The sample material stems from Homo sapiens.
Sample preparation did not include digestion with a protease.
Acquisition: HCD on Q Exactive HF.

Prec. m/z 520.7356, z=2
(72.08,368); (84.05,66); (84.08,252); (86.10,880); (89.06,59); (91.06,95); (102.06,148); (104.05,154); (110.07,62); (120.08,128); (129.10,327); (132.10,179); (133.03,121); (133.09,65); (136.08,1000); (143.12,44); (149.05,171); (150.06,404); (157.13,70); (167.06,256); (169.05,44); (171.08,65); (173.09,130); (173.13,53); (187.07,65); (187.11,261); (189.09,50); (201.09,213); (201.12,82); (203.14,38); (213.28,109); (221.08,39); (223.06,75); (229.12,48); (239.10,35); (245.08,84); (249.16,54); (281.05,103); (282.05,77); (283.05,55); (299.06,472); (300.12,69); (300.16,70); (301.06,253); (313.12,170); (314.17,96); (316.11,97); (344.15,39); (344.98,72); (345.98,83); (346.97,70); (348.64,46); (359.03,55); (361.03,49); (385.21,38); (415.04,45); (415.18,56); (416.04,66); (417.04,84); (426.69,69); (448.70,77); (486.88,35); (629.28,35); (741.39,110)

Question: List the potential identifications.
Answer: AEIADEVYM
How sure: secure

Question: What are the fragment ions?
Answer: imm(V) at 72.08; imm(E-H2O) at 84.05; imm(L/I) at 86.10; imm(E) at 102.06; imm(M) at 104.05; imm(Y) at 136.08; y_1 at 150.06; a_2 at 173.09; b_2 at 201.09; int IAD at 300.16; y_2 at 313.12; b_3 at 314.17; int ADE at 316.11; int DEV at 344.15; b_4 at 385.21; int ADEV at 415.18; b_6 at 629.28

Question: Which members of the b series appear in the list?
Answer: b2, b3, b4 and b6.

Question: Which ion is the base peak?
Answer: Peak at m/z 136.08, assigned imm(Y): the immonium ion of tyrosine.

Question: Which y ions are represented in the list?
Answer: y1 and y2.

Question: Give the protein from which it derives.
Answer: Zinc finger Y-chromosomal protein (ZFY, P08048), residues 312 to 320; it is shared, with other genes numbering 1.